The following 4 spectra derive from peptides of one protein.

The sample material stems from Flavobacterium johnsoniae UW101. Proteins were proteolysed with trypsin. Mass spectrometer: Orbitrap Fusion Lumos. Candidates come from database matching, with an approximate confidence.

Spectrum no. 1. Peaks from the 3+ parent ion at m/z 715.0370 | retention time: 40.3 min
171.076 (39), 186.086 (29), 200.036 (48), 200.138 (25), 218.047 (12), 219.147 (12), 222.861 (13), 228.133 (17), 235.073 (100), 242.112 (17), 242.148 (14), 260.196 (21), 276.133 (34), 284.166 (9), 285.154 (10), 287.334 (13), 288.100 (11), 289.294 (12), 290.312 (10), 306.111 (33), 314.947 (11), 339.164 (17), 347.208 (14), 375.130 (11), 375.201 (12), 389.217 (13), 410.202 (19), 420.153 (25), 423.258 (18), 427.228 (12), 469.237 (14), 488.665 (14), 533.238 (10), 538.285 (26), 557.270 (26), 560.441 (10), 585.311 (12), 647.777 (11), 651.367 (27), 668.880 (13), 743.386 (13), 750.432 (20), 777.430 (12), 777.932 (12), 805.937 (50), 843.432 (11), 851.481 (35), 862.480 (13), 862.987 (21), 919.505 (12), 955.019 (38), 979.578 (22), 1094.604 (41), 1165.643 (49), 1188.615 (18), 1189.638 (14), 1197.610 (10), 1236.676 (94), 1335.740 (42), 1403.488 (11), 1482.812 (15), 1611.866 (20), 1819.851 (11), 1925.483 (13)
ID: SM[+15.9949]ANIGAFVAADKTVIDYLK
ID confidence: near certain, 99%
Labelled peaks: y2 +LK (260.196), y3 +Y (423.258), y4 +D (538.285), y5 +I (651.367), y6 +V (750.432), y7 +T (851.481), y8 +K (979.578), y9 +D (1094.604), y10 +A (1165.643), y11 +A (1236.676), y12 +V (1335.740), y13 +F (1482.812), y14^2 +A (777.430), y15^2 +G (805.937), y16^2 +I (862.480), y17^2 +N (919.505), y18^2 +A (955.019), b2 +SM[+15.9949] (235.073), b3 +A (306.111), b4 +N (420.153), b5 +I (533.238), b2-CH4SO (171.076), b3-CH4SO (242.112), b3-H2O (288.100), b5-CH4SO (469.237), b9-CH4SO (843.432), internal AN (186.086), internal NI-CO (200.138), internal NI (228.133), internal IGA (242.148), internal GAF (276.133), internal NIG (285.154), internal GAFV (375.201), internal IGAF (389.217), y14^2 13C (777.932), y16^2 13C (862.987)

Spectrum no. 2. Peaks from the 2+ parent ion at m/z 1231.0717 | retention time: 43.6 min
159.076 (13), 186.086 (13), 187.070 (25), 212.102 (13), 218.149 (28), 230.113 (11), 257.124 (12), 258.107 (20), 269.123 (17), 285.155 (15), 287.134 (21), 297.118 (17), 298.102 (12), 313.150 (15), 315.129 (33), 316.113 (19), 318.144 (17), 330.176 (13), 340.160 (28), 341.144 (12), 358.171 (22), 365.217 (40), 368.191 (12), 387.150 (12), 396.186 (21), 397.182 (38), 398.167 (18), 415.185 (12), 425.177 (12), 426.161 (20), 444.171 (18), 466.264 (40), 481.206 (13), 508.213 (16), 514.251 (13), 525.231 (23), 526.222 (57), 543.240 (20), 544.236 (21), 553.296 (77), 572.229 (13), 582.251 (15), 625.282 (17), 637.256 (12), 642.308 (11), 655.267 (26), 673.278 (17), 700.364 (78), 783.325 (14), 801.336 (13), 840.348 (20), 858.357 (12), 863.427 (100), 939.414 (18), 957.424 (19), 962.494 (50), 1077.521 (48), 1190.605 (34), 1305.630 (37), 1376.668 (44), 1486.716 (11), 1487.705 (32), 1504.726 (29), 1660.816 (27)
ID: TGAGAGEEQGVQADIDVYFSTFAK
ID confidence: near certain, 99%
Labelled peaks: y2 +AK (218.149), y3 +F (365.217), y4 +T (466.264), y5 +S (553.296), y6 +F (700.364), y7 +Y (863.427), y8 +V (962.494), y9 +D (1077.521), y10 +I (1190.605), y11 +D (1305.630), y12 +A (1376.668), y13 +Q (1504.726), y15 +GV (1660.816), b2 +TG (159.076), b3 +A (230.113), b4 +G (287.134), b5 +A (358.171), b7 +GE (544.236), b8 +E (673.278), b9 +Q (801.336), b10 +G (858.357), b11 +V (957.424), y13-H2O (1486.716), y13-NH3 (1487.705), b3-H2O (212.102), b4-H2O (269.123), b5-H2O (340.160), b6-H2O (397.182), b7-H2O (526.222), b8-H2O (655.267), b9-H2O (783.325), b10-H2O (840.348), b11-H2O (939.414), a5 (330.176), internal QG (186.086), internal GE (187.070), internal GAGA (257.124), internal EQ (258.107), internal QGV (285.155), internal EQG-H2O (297.118), internal GEE-H2O (298.102), internal EQG (315.129), internal GEE (316.113), internal EEQ (387.150), internal YFS (398.167), internal GEEQ (444.171), internal DVYF (525.231)

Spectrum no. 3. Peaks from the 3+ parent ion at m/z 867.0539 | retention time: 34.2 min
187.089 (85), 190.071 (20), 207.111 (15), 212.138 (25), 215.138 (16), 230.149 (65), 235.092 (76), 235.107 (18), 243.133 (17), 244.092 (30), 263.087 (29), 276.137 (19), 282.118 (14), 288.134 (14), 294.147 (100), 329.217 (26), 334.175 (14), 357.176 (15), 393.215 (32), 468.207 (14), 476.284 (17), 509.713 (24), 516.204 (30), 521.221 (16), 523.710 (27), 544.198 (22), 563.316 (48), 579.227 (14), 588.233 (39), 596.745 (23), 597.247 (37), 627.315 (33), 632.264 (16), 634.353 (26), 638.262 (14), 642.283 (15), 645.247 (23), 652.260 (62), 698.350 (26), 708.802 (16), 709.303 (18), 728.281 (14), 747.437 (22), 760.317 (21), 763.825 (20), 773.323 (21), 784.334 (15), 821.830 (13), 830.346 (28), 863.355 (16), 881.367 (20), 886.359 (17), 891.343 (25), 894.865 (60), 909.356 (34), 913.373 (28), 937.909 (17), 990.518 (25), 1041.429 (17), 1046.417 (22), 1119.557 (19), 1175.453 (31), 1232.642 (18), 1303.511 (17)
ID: MMSGHTTYHEQLENELASFVM[+15.9949]K
ID confidence: near certain, 99%
Labelled peaks: y2 +M[+15.9949]K (294.147), y3 +V (393.215), y5 +SF (627.315), y6 +A (698.350), b2 +MM (263.087), b5 +SGH (544.198), b6 +T (645.247), b8 +TY (909.356), b9 +H (1046.417), b9^2 (523.710), b10 +E (1175.453), b10^2 (588.233), b11 +Q (1303.511), b11^2 (652.260), b12^2 +L (708.802), b13^2 +E (773.323), b14^2 +N (830.346), b15^2 +E (894.865), y2-CH4SO (230.149), y2-H2O (276.137), y3-CH4SO (329.217), y4-CH4SO (476.284), y5-CH4SO (563.316), y6-CH4SO (634.353), y7-CH4SO (747.437), y9-CH4SO (990.518), y10-CH4SO (1119.557), y11-CH4SO (1232.642), b7-H2O (728.281), b8-H2O (891.343), b10-H2O^2 (579.227), b14-NH3^2 (821.830), b15-NH3^2 (886.359), a2 (235.092), a5 (516.204), a8 (881.367), internal SF-CO (207.111), internal LE-CO (215.138), internal SF (235.107), internal LE (243.133), internal EN (244.092), internal SGH (282.118), internal SFV (334.175), internal LEN (357.176), b12^2 13C (709.303)

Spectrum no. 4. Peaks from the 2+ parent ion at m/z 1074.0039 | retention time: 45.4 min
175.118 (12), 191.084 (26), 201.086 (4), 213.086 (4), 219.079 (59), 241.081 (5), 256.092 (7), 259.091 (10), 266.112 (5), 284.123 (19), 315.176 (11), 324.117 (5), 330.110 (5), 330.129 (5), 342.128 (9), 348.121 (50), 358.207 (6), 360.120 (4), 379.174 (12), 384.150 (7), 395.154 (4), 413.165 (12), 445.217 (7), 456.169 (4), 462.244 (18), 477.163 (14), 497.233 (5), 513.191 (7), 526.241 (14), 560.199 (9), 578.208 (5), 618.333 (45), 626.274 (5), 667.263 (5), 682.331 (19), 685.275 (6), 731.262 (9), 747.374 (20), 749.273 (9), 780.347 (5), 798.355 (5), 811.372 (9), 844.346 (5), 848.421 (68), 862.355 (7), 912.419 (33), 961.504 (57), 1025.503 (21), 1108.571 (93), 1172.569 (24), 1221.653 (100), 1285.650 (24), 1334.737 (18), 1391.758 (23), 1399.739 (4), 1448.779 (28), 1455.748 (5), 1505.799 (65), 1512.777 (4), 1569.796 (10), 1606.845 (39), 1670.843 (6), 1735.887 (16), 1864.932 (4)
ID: M[+15.9949]AEETGGGILFITEGVFGM[+15.9949]R
ID confidence: near certain, 99%
Labelled peaks: y1 +R (175.118), y3 +GM[+15.9949] (379.174), y4 +F (526.241), y6 +GV (682.331), y7 +E (811.372), y8 +T (912.419), y9 +I (1025.503), y10 +F (1172.569), y11 +L (1285.650), y13 +GI (1455.748), y14 +G (1512.777), y15 +G (1569.796), y16 +T (1670.843), b2 +M[+15.9949]A (219.079), b3 +E (348.121), b4 +E (477.163), b5 +T (578.208), b8 +GGG (749.273), b9 +I (862.355), y3-CH4SO (315.176), y4-CH4SO (462.244), y6-CH4SO (618.333), y7-CH4SO (747.374), y8-CH4SO (848.421), y9-CH4SO (961.504), y10-CH4SO (1108.571), y11-CH4SO (1221.653), y12-CH4SO (1334.737), y13-CH4SO (1391.758), y14-CH4SO (1448.779), y15-CH4SO (1505.799), y16-CH4SO (1606.845), y17-CH4SO (1735.887), y18-CH4SO (1864.932), b3-CH4SO (284.123), b3-H2O (330.110), b4-CH4SO (413.165), b5-H2O (560.199), b8-CH4SO (685.275), b8-H2O (731.262), b9-CH4SO (798.355), b9-H2O (844.346), a2 (191.084), internal AEE (330.129)

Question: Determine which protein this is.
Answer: 8-amino-7-oxononanoate synthase (Fjoh_2419, A5FH75).

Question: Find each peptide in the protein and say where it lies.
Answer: MMSGHTTYHEQLENELASFVMK (85-106), MAEETGGGILFITEGVFGMR (175-194), TGAGAGEEQGVQADIDVYFSTFAK (228-251), SMANIGAFVAADKTVIDYLK (252-271).

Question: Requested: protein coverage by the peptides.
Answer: They cover 21% of the protein, 86 of its 419 residues.